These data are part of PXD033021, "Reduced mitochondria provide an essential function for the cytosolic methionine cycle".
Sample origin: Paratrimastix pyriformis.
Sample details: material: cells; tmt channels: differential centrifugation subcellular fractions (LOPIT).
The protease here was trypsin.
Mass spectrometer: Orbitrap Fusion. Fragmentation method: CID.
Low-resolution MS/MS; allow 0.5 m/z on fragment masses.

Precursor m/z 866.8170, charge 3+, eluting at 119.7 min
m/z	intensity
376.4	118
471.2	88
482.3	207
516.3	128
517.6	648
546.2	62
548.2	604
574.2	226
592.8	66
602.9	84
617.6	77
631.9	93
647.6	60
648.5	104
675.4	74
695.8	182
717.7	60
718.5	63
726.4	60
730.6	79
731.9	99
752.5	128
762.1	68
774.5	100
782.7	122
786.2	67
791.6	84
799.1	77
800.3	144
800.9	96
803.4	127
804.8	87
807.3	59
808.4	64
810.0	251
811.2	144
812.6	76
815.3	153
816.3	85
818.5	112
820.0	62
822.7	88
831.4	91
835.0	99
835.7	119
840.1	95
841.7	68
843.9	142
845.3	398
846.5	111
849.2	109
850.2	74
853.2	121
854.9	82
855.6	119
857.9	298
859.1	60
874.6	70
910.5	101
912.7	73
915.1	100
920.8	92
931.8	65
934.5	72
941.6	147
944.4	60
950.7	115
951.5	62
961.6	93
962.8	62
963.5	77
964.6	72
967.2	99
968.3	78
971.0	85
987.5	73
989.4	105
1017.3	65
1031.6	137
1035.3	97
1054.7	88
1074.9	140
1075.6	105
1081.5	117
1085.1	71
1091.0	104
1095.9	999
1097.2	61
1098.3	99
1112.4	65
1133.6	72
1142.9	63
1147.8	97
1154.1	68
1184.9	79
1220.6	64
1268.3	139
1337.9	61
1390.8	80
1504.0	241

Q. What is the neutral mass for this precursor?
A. 2597.429 Da [(m/z − 1.00728) × 3].

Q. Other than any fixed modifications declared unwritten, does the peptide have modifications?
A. Yes, the peptide has a TMT 6/10/11-plex tag on the N-terminus, oxidation on M17 and a TMT 6/10/11-plex tag on K21.

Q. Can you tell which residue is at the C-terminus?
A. Lysine (K)

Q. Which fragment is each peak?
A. y1 = 376.4, y6 = 941.6, y8 = 1095.9, b3 = 517.6, b7 = 963.5, b9 = 1147.8, b10²⁺ = 602.9, b12 = 1390.8, b13 = 1504.0, b13²⁺ = 752.5, b20²⁺ = 1112.4

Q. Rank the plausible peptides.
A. (tmt)-TSVPSVYAIGDAIPGPM(ox)LAHK(tmt), 99%